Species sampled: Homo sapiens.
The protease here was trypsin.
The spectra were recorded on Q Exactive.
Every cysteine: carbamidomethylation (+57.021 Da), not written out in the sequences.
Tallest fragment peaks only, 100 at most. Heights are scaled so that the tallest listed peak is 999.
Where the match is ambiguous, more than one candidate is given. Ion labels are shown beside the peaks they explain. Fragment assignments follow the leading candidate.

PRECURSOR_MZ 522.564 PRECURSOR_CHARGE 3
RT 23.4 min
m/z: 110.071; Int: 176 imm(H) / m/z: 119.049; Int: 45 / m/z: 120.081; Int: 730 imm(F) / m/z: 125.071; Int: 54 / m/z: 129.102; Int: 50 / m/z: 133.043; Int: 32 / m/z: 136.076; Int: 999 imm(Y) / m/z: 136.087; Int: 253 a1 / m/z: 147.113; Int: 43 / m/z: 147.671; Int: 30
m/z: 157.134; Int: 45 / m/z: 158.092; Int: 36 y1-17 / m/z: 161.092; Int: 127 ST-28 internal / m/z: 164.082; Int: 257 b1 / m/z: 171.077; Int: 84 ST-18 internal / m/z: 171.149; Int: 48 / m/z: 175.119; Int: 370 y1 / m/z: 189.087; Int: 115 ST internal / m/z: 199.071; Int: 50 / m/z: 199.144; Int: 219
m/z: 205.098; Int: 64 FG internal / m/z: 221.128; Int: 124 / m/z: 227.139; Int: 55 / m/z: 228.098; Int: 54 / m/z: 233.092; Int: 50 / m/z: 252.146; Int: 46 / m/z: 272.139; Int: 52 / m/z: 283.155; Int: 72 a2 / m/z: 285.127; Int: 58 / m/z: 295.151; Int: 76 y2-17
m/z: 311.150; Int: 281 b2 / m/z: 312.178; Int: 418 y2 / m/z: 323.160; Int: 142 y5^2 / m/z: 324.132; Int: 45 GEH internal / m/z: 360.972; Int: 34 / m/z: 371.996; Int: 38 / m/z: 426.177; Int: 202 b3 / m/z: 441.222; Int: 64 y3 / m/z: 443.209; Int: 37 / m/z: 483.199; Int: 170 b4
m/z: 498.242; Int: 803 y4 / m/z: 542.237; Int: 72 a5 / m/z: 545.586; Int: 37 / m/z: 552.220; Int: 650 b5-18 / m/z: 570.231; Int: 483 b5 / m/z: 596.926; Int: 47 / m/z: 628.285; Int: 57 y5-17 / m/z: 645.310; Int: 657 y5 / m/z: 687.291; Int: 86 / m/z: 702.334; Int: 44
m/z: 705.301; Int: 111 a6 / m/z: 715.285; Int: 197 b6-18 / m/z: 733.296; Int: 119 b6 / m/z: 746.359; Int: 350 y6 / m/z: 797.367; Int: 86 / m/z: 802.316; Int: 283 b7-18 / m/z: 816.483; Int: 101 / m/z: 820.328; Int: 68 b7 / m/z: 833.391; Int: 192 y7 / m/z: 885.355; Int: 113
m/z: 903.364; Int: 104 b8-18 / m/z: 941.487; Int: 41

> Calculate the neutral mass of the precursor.
The calculation (m/z − 1.00728) × 3 returns 1564.670 Da.

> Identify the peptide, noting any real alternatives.
- [+26.0157]-HFDGSYSTFGEHR (90%)